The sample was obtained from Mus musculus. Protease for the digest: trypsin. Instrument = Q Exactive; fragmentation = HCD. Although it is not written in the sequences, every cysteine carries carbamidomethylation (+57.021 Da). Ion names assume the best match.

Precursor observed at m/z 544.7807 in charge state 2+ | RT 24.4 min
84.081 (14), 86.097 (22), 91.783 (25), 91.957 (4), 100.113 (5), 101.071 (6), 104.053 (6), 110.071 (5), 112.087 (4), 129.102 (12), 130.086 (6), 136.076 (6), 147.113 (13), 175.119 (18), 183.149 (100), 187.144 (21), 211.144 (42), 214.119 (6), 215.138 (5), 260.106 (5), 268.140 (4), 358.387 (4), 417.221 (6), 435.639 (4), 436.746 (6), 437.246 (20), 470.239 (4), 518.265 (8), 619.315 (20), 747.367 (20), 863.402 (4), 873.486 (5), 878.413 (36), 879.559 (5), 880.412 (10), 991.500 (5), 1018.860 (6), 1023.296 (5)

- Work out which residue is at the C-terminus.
  Arginine (R).

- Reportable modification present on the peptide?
  None to report.

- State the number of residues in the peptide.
  Number of residues: 10.

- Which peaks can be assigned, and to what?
  - 175.119: y1+ +R
- 417.221: y4+ +GNA
- 518.265: y5+ +T
- 619.315: y6+ +T
- 747.367: y7+ +Q
- 878.413: y8+ +M
- 991.500: y9+ +I
- 211.144: b2+ +PI
- 470.239: b4+ +MQ
- 183.149: a2+
- 260.106: internal-MQ
- 86.097: imm(L/I)
- 101.071: imm(Q)
- 104.053: imm(M)
- 112.087: imm(R-NH3)

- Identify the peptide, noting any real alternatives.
  1. PIMQTTGNAR (0.99)

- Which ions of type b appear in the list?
  b2 and b4.

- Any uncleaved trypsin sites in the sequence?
  No missed sites.

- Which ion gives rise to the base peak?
  That peak, m/z 183.149, is a2+: the first 2 residues (PI), charge 1+, minus CO.

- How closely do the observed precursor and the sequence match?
  By calculation the m/z is 544.7795, which means an error of +2.2 ppm.